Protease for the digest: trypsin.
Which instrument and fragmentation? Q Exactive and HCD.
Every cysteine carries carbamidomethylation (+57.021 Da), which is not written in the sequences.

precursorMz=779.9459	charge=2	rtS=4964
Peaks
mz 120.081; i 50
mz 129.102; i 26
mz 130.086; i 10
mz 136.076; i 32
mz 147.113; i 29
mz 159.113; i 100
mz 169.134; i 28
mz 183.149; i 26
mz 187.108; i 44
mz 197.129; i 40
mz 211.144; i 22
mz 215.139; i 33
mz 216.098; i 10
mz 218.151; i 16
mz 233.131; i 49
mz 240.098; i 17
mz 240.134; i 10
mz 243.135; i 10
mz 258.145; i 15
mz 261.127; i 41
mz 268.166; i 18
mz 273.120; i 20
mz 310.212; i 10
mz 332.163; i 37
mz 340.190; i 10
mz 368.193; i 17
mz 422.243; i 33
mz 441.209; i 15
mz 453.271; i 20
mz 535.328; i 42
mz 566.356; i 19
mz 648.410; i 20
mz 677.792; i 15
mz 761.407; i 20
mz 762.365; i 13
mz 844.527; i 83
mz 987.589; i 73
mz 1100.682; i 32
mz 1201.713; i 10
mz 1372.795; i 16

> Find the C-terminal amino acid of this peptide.
Lysine (K)

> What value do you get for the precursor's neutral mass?
Mass (neutral) 1557.877 Da, computed as (m/z − 1.00728) × 2.

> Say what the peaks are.
y1 +K = 147.113 | y3 +FQ = 422.243 | y4 +L = 535.328 | y5 +I = 648.410 | y7 +PV = 844.527 | y8 +E[Methyl] = 987.589 | y9 +I = 1100.682 | y10 +T = 1201.713 | y12 +GN = 1372.795 | b2 +SV = 187.108 | y1-H2O = 129.102 | y1-NH3 = 130.086 | y2-NH3 = 258.145 | b5-H2O = 441.209 | a2 = 159.113 | int(PV-CO) = 169.134 | int(PV) = 197.129 | int(TI) = 215.139 | int(NT) = 216.098 | int(GNT) = 273.120 | int(PVI) = 310.212 | int(E[Methyl]PV) = 340.190 | int(IE[Methyl]PV) = 453.271 | imm F = 120.081

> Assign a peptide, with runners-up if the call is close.
SVGNTIE[Methyl]PVILFQK
Probability correct: 90%
Lower-ranked matches: none

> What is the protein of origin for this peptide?
Microtubule-associated protein 1B (Map1b, P14873, Mus musculus), residues 401 to 414.

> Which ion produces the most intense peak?
Ion a2 is the peak at m/z 159.113: the first 2 residues (SV), charge 1+, minus CO.

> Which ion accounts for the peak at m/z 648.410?
m/z 648.410, ion y5, the last 5 residues (ILFQK), charge 1+.